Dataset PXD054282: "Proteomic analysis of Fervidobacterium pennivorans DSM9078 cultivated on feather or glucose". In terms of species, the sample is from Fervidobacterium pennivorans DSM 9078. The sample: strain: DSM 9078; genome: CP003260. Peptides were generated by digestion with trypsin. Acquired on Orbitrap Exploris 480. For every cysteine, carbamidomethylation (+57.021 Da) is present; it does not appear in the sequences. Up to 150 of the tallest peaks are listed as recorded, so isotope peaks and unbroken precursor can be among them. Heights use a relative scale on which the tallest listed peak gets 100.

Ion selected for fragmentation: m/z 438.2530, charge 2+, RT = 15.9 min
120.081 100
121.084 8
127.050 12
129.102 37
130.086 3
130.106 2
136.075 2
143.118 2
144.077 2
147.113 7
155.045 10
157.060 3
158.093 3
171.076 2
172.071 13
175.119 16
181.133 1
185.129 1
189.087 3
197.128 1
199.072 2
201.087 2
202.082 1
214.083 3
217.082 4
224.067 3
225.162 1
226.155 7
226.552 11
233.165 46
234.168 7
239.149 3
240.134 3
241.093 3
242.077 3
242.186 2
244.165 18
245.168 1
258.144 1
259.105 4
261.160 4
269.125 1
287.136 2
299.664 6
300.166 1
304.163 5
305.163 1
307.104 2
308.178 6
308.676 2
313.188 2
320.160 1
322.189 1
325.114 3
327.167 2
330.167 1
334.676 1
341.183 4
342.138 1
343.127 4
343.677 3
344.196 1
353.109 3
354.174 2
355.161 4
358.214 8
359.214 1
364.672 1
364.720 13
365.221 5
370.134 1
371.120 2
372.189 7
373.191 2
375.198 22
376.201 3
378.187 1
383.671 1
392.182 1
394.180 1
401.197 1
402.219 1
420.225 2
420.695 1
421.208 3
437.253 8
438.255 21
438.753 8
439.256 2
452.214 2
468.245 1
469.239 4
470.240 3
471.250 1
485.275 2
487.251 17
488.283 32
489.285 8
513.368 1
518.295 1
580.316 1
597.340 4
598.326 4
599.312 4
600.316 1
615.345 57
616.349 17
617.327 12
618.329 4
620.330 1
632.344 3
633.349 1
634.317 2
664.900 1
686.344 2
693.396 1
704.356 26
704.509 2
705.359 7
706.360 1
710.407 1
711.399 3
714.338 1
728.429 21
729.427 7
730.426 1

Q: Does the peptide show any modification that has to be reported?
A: None.

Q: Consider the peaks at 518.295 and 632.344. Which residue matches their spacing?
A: Observed 114.049, residue mass 114.043, matched to asparagine (N).

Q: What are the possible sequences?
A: FLKENPK - 99%

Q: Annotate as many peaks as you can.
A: 120.081 immonium F | 121.084 immonium F+i | 129.102 y1-H2O | 130.086 y1-NH3 | 130.106 y1-H2O+i | 147.113 y1 | 226.155 y2-H2O | 233.165 a2 | 234.168 a2+i | 240.134 int KE-H2O | 242.186 int LK | 244.165 y2 | 245.168 y2+i | 258.144 int KE | 261.160 b2 | 299.664 y5-NH3^2 | 300.166 y5-NH3^2+i | 308.178 y5^2 | 308.676 y5^2+i | 341.183 y3-NH3 | 354.174 int KEN-H2O | 364.720 y6^2 | 365.221 y6^2+i | 372.189 int KEN | 373.191 int KEN+i | 438.255 parent^2 | 438.753 parent^2+i | 439.256 parent^2+2i | 469.239 y4-H2O | 470.240 y4-H2O+i | 485.275 int LKEN | 487.251 y4 | 518.295 b4 | 597.340 y5-H2O | 598.326 y5-NH3 | 615.345 y5 | 616.349 y5+i | 632.344 b5 | 633.349 b5+i | 711.399 y6-NH3 | 728.429 y6 | 729.427 y6+i | 730.426 y6+2i
Probable co-eluting peptide: GNSELAER (2+, m/z 438.21): 172.071 b2 | 175.119 y1 | 259.105 b3 | 304.163 y2 | 375.198 y3 | 488.283 y4 | 617.327 y5 | 704.356 y6